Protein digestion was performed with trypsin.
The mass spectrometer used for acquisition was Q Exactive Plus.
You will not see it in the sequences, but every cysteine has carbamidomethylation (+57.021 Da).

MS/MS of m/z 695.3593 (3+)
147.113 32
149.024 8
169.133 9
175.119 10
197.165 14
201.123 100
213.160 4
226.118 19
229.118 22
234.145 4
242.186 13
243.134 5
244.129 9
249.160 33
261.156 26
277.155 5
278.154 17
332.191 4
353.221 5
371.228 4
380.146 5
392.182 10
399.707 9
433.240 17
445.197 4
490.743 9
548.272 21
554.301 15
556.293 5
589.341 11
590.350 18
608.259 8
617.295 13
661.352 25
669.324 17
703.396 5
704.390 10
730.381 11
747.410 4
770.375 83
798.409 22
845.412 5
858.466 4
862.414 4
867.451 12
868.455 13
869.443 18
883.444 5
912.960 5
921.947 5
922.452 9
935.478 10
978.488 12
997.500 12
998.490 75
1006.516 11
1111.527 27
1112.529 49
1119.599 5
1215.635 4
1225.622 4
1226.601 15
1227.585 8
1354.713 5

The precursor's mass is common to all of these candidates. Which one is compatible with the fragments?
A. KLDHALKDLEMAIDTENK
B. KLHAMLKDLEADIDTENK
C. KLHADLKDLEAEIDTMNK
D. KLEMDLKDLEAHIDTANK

D, peptide KLEMDLKDLEAHIDTANK.

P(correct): 0.99
Identified fragments: y9 (998.49), y1 (147.11), y2 (261.16), y6 (661.35), y7 (798.41), y5 (548.27), y8 (869.44), y4 (433.24), y11 (1226.60), b5 (617.30), b2 (242.19), y17 2+ (978.49), b6 (730.38), y16 2+ 13C (922.45), y9-H2O 2+ (490.74), y7 2+ (399.71), y2-NH3 (244.13), y16 2+ (921.95), y10 2+ (556.29), b3-H2O (353.22), b3 (371.23), b10 (1215.64), b7 (858.47), y3 (332.19)